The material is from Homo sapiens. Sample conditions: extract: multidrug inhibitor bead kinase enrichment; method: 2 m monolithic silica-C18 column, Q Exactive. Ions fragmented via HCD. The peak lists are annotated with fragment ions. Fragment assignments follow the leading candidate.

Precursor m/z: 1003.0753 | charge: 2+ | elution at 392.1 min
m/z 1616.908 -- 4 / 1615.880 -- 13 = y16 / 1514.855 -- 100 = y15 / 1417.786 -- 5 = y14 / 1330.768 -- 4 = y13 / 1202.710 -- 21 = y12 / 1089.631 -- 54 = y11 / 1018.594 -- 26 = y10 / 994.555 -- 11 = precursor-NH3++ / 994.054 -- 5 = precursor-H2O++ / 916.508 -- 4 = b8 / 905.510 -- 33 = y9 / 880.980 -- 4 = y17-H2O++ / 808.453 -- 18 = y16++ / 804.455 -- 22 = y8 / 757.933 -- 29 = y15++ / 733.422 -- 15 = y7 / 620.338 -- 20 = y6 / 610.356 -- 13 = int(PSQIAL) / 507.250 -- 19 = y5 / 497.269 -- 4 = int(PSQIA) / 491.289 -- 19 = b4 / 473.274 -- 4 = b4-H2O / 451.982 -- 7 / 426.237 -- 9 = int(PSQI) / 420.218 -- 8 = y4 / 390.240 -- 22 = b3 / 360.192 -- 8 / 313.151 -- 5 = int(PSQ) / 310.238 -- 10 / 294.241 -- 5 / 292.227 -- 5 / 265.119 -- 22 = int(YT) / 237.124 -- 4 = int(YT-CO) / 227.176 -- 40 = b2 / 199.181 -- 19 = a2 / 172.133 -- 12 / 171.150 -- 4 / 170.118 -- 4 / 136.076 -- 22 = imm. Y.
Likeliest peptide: LLYTPSQIALTAILSSASR
Estimated confidence: very high
Could also be: none
Elemental formula: C90H153N23O28
Explained intensity: 91%
Source protein: Cyclin-H (CCNH, P51946)
Location: 205-223
Measured neutral mass: 2004.136 Da
Residues the ladder does not order: S16-R19